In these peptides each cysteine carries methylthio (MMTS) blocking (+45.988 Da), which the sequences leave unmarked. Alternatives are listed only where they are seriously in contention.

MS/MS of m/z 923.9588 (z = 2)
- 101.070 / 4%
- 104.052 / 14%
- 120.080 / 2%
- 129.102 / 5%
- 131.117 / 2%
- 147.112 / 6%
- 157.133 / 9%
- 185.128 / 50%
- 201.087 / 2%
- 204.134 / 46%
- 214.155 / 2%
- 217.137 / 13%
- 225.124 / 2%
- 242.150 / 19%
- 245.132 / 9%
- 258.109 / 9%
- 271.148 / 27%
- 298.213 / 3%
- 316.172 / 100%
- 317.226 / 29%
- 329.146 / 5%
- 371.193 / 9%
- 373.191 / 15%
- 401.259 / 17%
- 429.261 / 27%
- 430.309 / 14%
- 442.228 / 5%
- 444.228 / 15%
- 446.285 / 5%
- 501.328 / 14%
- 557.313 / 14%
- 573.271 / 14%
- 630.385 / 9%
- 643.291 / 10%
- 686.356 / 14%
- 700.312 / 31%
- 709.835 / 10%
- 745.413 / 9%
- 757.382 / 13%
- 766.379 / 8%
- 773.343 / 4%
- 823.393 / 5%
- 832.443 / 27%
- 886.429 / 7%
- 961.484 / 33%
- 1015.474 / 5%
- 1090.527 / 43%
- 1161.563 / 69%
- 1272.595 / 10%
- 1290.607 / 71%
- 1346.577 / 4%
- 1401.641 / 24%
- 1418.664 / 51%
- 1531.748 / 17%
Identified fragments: [(316.172, "b3"), (1290.607, "y12"), (1161.563, "y11"), (1418.664, "y13"), (185.128, "b2"), (204.134, "y2"), (1090.527, "y10"), (961.484, "y9"), (832.443, "y8"), (1401.641, "y13-NH3"), (242.150, "int. LQ"), (1531.748, "y14"), (444.228, "int. AMLQ"), (373.191, "int. MLQ"), (557.313, "b5"), (104.052, "Imm-M"), (686.356, "b6"), (757.382, "b7"), (217.137, "int. ML-CO"), (709.835, "y13++"), (1272.595, "y12-H2O"), (157.133, "a2"), (245.132, "int. ML"), (745.413, "y7"), (371.193, "int. LQE"), (630.385, "y6"), (258.109, "int. QE"), (766.379, "y14++"), (886.429, "b8"), (147.112, "y1"), (329.146, "int. QEA"), (442.228, "int. LQEA"), (823.393, "y15-NH3++"), (129.102, "y1-H2O"), (1015.474, "b9"), (101.070, "Imm-Q"), (1346.577, "b12"), (298.213, "int. ALL"), (201.087, "int. EA"), (214.155, "int. LQ-CO")]
Leading candidate: IAMLQEAEESDEALLGK
Confidence: almost certain, 99%
Molecular formula: C78H131N19O30S
Monoisotopic mass: 1845.9030 Da
Intensity explained: 80%
Observed mass: 1845.903 Da
Residues whose order the peaks leave open: I1-A2, A13-L15

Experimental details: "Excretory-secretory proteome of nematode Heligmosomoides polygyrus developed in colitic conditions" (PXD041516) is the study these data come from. Origin (species): Heligmosomoides polygyrus bakeri. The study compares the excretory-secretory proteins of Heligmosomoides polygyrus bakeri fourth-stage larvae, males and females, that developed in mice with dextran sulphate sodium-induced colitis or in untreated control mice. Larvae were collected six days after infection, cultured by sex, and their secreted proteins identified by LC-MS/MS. Sample details: material: excretory-secretory products; time: L4 stage (6 days post infection). Proteolysis was carried out with trypsin. The experiment used LTQ Orbitrap Elite as its mass spectrometer.